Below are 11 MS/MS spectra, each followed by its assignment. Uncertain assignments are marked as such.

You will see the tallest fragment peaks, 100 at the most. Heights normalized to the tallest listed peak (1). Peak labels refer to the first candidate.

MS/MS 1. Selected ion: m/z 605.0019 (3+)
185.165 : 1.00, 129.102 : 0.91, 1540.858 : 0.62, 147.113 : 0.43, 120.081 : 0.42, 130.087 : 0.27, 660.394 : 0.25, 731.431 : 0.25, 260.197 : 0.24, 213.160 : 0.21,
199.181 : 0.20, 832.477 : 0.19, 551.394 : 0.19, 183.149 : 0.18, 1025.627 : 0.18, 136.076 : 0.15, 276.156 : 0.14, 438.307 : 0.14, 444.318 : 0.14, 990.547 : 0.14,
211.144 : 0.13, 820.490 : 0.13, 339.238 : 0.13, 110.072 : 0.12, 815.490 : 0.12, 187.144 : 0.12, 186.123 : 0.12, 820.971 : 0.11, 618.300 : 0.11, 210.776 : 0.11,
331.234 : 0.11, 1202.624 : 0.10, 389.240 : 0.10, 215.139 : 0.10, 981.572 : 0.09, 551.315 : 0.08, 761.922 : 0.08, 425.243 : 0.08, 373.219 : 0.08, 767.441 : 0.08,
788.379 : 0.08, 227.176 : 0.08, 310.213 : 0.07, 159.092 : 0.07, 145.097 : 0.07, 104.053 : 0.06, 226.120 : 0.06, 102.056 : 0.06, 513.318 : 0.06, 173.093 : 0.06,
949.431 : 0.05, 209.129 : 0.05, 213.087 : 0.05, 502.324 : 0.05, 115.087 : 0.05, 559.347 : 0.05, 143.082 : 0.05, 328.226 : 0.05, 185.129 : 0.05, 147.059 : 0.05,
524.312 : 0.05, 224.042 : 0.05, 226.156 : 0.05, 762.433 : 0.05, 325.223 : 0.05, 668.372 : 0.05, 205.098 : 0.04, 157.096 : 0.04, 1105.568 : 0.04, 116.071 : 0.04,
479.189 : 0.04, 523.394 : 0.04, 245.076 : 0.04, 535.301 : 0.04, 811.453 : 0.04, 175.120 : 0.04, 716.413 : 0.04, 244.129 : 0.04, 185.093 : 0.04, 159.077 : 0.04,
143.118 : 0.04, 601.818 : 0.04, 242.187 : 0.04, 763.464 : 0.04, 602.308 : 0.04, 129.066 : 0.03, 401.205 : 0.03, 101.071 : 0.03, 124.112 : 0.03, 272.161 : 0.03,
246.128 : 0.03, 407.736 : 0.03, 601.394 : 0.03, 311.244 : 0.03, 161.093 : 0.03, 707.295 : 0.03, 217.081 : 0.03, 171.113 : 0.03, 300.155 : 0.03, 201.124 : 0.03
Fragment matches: no assignments
Call: unassigned

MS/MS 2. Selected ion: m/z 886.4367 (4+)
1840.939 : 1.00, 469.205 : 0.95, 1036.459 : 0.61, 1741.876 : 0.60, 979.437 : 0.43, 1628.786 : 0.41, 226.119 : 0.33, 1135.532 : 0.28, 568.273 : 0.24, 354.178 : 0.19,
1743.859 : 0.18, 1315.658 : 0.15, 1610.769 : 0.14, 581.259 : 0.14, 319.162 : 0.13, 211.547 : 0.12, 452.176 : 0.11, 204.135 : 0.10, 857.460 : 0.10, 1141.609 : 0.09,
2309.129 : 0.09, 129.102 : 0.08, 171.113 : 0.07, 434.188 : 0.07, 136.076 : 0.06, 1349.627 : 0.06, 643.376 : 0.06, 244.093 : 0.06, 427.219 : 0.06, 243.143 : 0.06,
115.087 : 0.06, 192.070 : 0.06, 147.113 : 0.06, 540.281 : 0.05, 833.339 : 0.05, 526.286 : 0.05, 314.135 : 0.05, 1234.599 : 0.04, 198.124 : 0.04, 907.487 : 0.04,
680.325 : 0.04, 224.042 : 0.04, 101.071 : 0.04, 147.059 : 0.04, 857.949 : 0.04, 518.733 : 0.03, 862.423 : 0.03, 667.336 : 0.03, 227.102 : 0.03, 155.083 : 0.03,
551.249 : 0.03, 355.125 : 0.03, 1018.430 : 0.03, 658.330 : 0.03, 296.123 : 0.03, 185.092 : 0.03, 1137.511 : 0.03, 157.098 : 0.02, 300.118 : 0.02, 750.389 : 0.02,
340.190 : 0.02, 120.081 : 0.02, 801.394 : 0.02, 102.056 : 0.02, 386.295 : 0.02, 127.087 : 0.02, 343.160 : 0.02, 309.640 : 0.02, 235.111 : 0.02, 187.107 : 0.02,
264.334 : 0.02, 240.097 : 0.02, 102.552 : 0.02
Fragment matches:
1840.939,b17
469.205,internal PQQD
1036.459,y10
1741.876,b16
979.437,y9
1628.786,b15
226.119,internal PQ
1135.532,y11
568.273,y11(2+)
354.178,internal PQQ
1315.658,b12
1610.769,b15-18
581.259,y5
319.162,y3
204.135,y2
1141.609,b11
2309.129,b21
129.102,y1-18
171.113,b2
434.188,y4
1349.627,y13
244.093,internal QD
427.219,internal PSEL
147.113,y1
526.286,internal PSELV
314.135,internal PSE
1234.599,y12
198.124,internal PQ-28
680.325,y6
101.071,imm. Q
518.733,y10(2+)
862.423,b16-18(2+)
155.083,internal GP
658.330,b12(2+)
296.123,internal PSE-18
185.092,internal PS
157.098,internal VG
300.118,internal PSD
120.081,imm. F
102.056,imm. E
127.087,internal GP-28
343.160,internal QDV
187.107,y2-17
Call: AVVQIHHGGIEC[+71.0371]PSELVPQQDVVGPSDVFDN[+0.9840]GK
ID confidence: 0.90
Organism: Bacillus subtilis

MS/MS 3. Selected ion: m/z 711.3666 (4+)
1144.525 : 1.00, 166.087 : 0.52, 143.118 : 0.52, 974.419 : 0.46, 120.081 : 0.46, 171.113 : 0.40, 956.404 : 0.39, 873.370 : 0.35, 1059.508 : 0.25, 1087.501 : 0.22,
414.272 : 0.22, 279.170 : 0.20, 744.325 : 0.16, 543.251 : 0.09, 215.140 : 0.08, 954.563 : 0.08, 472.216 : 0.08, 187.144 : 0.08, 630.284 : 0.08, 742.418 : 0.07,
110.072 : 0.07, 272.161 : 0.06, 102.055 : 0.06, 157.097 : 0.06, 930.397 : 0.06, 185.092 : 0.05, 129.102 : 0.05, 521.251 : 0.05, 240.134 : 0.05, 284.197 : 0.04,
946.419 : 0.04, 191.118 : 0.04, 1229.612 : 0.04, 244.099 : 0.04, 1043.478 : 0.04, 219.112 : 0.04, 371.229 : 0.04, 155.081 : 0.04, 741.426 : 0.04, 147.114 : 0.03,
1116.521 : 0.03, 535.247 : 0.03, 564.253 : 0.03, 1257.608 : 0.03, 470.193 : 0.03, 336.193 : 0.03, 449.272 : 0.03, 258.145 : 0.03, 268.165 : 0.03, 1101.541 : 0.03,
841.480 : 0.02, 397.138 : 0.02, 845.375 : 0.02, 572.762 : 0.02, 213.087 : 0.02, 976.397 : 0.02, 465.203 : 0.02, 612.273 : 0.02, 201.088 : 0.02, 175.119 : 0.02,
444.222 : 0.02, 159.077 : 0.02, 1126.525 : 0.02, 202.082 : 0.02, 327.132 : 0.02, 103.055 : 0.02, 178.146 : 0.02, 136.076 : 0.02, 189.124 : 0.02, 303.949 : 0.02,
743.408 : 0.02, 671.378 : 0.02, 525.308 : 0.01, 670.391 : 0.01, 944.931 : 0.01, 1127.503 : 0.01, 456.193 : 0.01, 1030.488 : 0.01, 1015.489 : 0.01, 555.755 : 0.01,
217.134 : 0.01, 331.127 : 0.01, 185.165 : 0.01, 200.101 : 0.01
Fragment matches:
120.081,imm. F
414.272,y4
954.563,y9
742.418,y7
110.072,imm. H
272.161,y5(2+)
102.055,imm. E
157.097,a2
185.092,b2
129.102,y1-18
147.114,y1
336.193,y6(2+)
841.480,y8
671.378,y6
Call: SPFGGGVHTPELHADSLEGLVAQQ(+0.98)PGIK
ID confidence: 0.50
Alternative assignments: SPFGGGVHTPELHADSLEGLVAQ(+0.98)QPGIK (prob. 0.35)
Too few site-determining ions to place the modification firmly.
Organism: Bacillus subtilis

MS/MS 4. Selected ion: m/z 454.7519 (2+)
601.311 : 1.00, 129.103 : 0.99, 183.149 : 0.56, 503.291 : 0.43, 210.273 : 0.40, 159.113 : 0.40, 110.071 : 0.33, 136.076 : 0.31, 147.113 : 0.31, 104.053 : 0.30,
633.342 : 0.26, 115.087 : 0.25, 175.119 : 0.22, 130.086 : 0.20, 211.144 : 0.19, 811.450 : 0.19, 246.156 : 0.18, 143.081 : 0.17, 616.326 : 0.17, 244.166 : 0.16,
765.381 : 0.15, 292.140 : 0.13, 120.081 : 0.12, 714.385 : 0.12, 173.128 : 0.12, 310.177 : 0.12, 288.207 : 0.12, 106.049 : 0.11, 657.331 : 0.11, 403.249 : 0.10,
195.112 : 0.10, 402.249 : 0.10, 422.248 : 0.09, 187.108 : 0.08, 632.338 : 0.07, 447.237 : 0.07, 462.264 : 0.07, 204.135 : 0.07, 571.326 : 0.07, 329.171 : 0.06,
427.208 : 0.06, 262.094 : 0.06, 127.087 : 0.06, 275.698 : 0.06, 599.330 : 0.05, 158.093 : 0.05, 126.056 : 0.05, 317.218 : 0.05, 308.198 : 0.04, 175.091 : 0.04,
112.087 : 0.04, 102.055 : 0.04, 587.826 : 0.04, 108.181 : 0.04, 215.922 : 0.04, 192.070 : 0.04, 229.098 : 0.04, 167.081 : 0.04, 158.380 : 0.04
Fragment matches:
601.311,y5
129.103,y1-18
110.071,imm. H
136.076,imm. Y
147.113,y1
130.086,y1-17
811.450,y7
292.140,internal PGH
714.385,y6
310.177,y2
195.112,b2
447.237,y3
462.264,b5
599.330,b6
308.198,b3
Call: PPIPGHYK
ID confidence: 0.99
Monoisotopic mass: 907.4916 Da
Error: -2.6 ppm
Organism: Bacillus subtilis

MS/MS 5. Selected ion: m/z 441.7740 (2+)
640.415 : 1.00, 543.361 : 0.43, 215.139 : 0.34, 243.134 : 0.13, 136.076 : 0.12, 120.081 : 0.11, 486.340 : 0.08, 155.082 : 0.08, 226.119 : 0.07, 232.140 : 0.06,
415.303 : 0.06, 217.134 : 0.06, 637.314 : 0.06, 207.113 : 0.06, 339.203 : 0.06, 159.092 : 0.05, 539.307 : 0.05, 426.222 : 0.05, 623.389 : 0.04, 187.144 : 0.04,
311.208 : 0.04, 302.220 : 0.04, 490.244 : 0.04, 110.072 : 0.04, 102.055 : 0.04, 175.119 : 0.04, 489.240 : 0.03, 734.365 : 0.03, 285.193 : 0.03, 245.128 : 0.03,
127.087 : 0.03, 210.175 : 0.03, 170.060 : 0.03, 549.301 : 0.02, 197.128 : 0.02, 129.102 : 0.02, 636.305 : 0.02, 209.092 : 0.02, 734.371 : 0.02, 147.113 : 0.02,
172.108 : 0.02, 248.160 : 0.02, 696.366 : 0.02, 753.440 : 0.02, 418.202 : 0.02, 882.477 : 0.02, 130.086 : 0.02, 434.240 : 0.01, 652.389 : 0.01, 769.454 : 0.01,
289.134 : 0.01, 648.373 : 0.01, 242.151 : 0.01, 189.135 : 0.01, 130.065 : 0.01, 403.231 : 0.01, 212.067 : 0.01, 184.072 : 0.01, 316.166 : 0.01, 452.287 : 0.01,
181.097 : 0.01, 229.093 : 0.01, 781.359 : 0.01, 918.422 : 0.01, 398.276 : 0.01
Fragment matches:
640.415,y6
543.361,y5
215.139,a2
243.134,b2
486.340,y4
155.082,internal PG
226.119,internal PGA
415.303,y3
339.203,internal PGAI
623.389,y6-17
302.220,y2
102.055,imm. E
285.193,y2-17
127.087,internal PG-28
172.108,y1-17
769.454,y7
242.151,internal GAI
189.135,y1
452.287,internal PGAII
398.276,y3-17
Call: IEPGAIIR(+14.02)
ID confidence: 0.90
Monoisotopic mass: 881.5335 Da
Error: -0.0 ppm
Organism: Bacillus subtilis

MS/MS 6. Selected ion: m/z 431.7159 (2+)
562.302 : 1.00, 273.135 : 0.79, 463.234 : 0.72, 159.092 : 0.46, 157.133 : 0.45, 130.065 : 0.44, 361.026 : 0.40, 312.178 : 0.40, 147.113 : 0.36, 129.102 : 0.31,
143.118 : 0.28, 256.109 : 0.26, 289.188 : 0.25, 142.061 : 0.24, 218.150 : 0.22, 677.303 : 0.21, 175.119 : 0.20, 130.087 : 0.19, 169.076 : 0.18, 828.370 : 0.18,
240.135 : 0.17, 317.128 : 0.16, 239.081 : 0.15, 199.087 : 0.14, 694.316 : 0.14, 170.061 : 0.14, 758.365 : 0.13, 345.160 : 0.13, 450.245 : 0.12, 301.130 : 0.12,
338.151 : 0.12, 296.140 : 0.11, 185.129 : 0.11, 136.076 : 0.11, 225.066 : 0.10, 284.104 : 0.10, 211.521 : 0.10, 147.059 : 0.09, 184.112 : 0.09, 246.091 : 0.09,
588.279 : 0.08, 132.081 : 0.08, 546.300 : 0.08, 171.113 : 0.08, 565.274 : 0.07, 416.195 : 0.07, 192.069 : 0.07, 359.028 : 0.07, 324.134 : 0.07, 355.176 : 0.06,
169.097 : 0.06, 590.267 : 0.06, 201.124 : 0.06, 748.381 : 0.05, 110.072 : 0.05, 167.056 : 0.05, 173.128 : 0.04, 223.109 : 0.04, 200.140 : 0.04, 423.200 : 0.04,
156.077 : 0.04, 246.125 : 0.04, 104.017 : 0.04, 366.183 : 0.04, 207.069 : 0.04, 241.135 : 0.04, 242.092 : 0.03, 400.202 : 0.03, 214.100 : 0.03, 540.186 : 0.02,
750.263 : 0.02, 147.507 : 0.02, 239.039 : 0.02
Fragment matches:
562.302,y5
273.135,a2
463.234,y4
159.092,imm. W
147.113,y1
129.102,y1-18
289.188,y3
218.150,y2
130.087,y1-17
317.128,internal C[+71.0371]AA
345.160,internal VC[+71.0371]A
301.130,b2
284.104,b2-17
416.195,internal VC[+71.0371]AA
201.124,y2-17
748.381,y6
200.140,y2-18
423.200,precursor-17(2+)
366.183,y6-17(2+)
400.202,b3
Call: NWVC[+71.0371]AAK
ID confidence: 0.90
Organism: Gallus gallus

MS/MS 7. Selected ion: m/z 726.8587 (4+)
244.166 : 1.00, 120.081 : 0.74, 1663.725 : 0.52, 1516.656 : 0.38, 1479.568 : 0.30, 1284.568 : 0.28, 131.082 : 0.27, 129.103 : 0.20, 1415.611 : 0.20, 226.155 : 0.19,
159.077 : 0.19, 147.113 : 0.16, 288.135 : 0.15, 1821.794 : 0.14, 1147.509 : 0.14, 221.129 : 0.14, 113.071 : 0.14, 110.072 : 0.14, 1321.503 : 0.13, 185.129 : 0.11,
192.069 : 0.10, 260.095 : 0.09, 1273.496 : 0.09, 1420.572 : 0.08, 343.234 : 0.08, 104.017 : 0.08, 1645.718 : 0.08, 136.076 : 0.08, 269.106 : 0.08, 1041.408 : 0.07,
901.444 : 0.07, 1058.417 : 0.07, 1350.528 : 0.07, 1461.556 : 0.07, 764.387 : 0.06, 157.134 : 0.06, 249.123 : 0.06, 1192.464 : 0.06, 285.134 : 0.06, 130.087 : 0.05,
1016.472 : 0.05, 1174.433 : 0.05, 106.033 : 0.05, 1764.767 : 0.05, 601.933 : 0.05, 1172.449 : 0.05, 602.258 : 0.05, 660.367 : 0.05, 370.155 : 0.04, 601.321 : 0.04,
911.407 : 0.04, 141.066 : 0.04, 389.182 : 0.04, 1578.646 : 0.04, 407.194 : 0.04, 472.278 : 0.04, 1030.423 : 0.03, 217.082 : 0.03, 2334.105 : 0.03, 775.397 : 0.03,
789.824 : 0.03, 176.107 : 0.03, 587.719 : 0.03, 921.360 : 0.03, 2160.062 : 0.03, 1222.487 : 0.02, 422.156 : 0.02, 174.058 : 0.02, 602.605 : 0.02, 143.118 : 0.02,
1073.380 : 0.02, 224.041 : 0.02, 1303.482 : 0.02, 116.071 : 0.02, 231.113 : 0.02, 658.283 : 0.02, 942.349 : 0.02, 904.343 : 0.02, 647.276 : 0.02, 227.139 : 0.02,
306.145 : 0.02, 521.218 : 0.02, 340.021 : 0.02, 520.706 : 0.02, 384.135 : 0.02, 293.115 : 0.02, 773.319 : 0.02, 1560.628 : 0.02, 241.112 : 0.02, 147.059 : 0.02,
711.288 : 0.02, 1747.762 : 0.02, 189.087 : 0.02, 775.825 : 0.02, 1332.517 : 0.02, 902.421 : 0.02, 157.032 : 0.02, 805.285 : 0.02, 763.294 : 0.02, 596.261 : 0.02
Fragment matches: no assignments
Call: unassigned

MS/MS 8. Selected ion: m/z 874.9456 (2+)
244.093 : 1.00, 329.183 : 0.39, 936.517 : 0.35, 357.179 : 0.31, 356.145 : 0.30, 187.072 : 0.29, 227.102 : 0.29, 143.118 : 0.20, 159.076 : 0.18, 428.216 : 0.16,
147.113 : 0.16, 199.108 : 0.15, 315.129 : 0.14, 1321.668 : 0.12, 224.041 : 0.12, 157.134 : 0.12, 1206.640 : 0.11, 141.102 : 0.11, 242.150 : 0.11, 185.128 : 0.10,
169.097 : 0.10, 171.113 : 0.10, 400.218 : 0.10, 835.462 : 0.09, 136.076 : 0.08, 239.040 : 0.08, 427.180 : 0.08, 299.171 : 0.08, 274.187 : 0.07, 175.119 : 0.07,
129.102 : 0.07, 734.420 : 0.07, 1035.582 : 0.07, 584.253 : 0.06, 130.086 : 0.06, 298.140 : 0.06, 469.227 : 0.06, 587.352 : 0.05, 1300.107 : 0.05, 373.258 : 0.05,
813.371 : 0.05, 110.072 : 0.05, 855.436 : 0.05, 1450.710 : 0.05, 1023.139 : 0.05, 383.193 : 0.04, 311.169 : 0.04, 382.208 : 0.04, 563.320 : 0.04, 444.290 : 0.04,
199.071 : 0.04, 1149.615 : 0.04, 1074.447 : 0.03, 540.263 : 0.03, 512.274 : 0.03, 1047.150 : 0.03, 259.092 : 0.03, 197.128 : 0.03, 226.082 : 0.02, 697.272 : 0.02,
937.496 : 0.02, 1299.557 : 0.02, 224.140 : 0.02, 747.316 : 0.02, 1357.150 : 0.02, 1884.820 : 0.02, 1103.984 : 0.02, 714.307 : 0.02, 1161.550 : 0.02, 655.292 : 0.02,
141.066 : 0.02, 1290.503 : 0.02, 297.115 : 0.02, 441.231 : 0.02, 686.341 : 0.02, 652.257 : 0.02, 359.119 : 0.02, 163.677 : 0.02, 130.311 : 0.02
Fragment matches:
936.517,y8
357.179,internal INE
428.216,b4
1321.668,y12
157.134,a2
1206.640,y11
185.128,b2
400.218,a4
835.462,y7
299.171,b3
274.187,y2
175.119,y1
734.420,y6
1035.582,y9
587.352,y5
373.258,y3
813.371,b8
1450.710,y13
444.290,y4
1149.615,y10
697.272,b7-17
714.307,b7
359.119,internal NED
Call: AINEDGNVTTFE(+14.02)AVVR
ID confidence: 0.90
Monoisotopic mass: 1747.8741 Da
Error: +1.5 ppm
Organism: Bacillus subtilis

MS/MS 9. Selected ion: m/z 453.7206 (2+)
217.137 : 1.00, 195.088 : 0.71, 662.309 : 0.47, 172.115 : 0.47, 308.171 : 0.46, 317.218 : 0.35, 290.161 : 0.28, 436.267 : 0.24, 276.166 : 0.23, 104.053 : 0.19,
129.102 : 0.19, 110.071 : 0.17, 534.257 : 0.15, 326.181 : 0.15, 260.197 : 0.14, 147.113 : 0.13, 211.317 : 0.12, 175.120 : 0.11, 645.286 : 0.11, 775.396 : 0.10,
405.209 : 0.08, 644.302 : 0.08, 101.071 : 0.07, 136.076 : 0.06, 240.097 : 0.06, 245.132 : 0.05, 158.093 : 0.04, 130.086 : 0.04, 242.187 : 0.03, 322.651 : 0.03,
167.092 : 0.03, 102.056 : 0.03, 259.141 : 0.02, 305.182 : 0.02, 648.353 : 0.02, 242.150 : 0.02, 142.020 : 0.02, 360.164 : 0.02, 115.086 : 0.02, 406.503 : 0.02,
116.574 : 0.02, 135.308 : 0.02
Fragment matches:
217.137,a2
662.309,y5
276.166,y2
104.053,imm. M
534.257,y4
175.120,y1
645.286,y5-17
775.396,y6
405.209,y3
644.302,y5-18
101.071,imm. Q
245.132,b2
158.093,y1-17
322.651,y5-18(2+)
102.056,imm. E
259.141,y2-17
242.150,internal IQ
Call: MIQQ(+0.98)ETR
ID confidence: 0.98
Monoisotopic mass: 905.4277 Da
Error: -1.1 ppm
Organism: Bacillus subtilis

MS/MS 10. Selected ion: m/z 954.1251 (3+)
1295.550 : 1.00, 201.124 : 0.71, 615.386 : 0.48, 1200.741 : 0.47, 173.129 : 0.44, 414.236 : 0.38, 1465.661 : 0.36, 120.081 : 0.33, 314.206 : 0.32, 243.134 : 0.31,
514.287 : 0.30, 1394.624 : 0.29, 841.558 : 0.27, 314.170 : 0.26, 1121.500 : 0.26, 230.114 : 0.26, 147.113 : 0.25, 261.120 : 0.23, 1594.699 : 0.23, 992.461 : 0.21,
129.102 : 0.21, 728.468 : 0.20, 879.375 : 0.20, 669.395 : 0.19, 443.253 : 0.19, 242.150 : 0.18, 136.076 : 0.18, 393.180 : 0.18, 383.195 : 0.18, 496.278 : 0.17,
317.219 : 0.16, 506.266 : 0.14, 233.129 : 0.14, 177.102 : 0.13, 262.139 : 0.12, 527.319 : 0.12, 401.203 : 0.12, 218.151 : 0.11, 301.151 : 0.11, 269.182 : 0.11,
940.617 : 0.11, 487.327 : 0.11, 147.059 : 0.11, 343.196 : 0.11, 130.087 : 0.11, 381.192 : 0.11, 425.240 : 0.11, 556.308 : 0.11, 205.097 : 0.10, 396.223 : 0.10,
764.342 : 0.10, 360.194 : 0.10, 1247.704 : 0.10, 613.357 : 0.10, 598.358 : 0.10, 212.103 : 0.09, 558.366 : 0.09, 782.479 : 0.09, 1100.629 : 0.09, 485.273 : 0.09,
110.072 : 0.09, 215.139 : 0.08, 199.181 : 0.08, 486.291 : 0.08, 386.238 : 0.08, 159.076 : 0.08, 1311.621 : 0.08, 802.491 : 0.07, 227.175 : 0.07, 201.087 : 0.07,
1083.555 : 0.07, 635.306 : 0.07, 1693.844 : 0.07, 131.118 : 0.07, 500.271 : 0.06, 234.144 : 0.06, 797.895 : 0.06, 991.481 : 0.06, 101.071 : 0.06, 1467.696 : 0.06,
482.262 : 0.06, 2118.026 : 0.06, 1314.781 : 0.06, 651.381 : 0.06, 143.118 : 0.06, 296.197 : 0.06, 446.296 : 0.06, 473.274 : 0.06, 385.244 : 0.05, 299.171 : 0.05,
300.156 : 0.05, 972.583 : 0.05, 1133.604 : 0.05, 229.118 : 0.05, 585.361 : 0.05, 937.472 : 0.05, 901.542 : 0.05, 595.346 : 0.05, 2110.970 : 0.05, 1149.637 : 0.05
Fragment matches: no assignments
Call: no peptide assigned

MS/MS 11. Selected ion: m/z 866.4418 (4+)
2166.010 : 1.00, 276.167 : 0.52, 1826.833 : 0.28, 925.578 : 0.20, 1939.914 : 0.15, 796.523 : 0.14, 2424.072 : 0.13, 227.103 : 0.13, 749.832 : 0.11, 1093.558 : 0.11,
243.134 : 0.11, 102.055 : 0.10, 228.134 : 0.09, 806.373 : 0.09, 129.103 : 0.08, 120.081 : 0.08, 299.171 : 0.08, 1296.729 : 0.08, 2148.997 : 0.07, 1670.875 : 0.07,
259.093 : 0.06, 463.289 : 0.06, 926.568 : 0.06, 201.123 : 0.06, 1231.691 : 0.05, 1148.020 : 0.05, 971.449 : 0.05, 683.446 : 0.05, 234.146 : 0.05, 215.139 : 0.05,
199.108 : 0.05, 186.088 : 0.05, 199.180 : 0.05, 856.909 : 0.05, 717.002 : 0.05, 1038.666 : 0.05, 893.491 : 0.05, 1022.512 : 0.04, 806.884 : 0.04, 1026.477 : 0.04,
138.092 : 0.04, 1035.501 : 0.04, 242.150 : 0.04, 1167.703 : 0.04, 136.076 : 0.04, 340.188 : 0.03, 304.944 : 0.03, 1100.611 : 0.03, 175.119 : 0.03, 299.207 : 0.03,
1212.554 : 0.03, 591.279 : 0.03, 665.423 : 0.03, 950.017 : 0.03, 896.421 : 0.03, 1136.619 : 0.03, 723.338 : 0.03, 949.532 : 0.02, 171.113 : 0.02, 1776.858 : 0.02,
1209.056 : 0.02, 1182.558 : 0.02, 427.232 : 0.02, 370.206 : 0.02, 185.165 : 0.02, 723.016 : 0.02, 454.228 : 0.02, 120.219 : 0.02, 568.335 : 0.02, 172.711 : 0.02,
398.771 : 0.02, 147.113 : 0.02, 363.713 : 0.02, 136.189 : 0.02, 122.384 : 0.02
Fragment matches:
2166.010,y19
276.167,y2
1826.833,y16
925.578,b8
1939.914,y17
796.523,b7
2424.072,y21
227.103,internal EP
749.832,y13(2+)
243.134,internal LE
102.055,imm. E
228.134,internal LN
806.373,y14(2+)
120.081,b2-18(2+)
1296.729,b11
2148.997,y19-17
259.093,internal EE
463.289,b8(2+)
201.123,internal TV
1148.020,y20(2+)
683.446,b6
215.139,internal LT
199.108,internal EP-28
856.909,y15(2+)
1038.666,b9
1026.477,y18-17(2+)
242.150,internal QL
1167.703,b10
136.076,imm. Y
340.188,internal PEL
175.119,y1
1212.554,y21(2+)
591.279,y10(2+)
665.423,b6-18
896.421,y7
171.113,internal VA
454.228,internal PELN
398.771,b7(2+)
Call: KQLLTVLEIEEPELNTIMADVADEYRGDTR with an M+1 precursor
ID confidence: 0.99
Monoisotopic mass: 3460.7396 Da
Organism: Bacillus subtilis

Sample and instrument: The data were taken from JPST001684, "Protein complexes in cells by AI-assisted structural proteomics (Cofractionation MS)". The analysed material came from Bacillus subtilis subsp. subtilis str. 168. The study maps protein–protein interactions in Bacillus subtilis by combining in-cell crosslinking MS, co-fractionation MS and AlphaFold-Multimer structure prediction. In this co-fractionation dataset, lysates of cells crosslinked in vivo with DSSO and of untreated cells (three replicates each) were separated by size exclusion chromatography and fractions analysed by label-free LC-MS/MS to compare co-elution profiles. Proteins were cut into peptides with trypsin. Acquisition instrument: Q Exactive.